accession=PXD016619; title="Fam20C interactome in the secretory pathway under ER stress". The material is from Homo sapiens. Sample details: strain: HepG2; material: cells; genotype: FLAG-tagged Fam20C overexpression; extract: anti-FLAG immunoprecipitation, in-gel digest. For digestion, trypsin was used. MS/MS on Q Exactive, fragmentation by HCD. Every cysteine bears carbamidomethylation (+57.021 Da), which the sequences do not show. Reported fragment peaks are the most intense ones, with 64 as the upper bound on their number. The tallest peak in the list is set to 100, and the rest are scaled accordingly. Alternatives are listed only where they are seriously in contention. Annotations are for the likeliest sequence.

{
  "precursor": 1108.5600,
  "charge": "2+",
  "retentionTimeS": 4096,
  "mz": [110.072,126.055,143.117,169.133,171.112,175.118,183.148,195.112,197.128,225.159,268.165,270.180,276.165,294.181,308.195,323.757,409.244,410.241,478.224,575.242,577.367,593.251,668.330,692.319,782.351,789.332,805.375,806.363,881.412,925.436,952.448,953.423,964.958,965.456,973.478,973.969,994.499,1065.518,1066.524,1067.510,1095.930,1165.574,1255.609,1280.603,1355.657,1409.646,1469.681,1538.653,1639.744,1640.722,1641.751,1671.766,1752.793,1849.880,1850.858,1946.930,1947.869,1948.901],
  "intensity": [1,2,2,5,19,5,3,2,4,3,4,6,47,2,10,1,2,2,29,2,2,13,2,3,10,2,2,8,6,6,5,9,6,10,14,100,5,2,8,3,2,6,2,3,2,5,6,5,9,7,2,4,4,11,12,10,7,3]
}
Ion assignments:
a2+	143.117
internal VP-CO	169.133
b2+	171.112
y1+	175.118
internal PP	195.112
internal VP	197.128
internal AVP	268.165
b3+	270.180
y2+	276.165
internal VPP	294.181
internal PPL	308.195
internal PPLT	409.244
y4+	478.224
y5-H2O+	575.242
b6+	577.367
y5+	593.251
y6+	692.319
y7-NH3+	789.332
y7+	806.363
y16++	925.436
y8+	953.423
y17-H2O++	964.958
y17-NH3++	965.456
y17++	973.969
y9+	1066.524
y10+	1165.574
y11+	1280.603
y12+	1409.646
y14+	1639.744
y16+	1849.880
y17+	1946.930
Candidates:
1) VAVPPLTEEDVLFNVN(deam)SDTR, very strong, 99%
Modifications: deamidation on N16
Theoretical neutral mass: 2215.1008 Da
Mass error: +2.1 ppm
Intensity explained: 75%
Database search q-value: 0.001
Residues the ladder does not order: V1-A2, P5-L6, T7-E8, S17-D18